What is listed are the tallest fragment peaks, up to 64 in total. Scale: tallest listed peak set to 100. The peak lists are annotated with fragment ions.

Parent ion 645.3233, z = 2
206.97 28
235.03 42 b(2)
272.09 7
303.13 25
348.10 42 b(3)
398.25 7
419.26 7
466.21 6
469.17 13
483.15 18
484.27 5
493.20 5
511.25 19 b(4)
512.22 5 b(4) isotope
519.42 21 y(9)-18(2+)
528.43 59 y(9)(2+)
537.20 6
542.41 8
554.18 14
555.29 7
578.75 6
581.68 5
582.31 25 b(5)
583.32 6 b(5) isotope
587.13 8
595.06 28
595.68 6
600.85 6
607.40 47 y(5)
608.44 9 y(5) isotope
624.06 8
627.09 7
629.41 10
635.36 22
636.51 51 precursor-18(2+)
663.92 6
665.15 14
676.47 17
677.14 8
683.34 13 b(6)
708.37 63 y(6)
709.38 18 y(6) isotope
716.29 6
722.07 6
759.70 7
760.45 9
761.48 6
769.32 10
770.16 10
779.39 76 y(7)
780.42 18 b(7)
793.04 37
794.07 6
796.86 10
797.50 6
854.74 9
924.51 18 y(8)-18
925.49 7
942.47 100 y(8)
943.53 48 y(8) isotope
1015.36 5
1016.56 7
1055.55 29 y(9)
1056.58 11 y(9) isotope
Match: YAIYATPEAYK
Confidence: confident
Modified residues: none; Calculated mass: 1288.6340 Da; Precursor mass error: -1.5 ppm; Bonds covered: 6 of 10; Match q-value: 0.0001; Protein match: Ribosomal protein L9 domain-containing protein (Tb05.6E7.50, Q57UC5); Residues: 153-163; Taxon: Trypanosoma brucei; Measured neutral mass: 1288.632 Da

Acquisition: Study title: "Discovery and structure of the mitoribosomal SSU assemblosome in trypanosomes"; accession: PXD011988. Sampled organism(s): Trypanosoma brucei brucei TREU927. Sample details: strain: TREU927; material: affinity-purified mitoribosomal small subunit assembly intermediate. Enzymatic digestion was performed using trypsin. The instrument was LTQ Orbitrap Elite. Expect fragment mass errors of up to 0.5 m/z.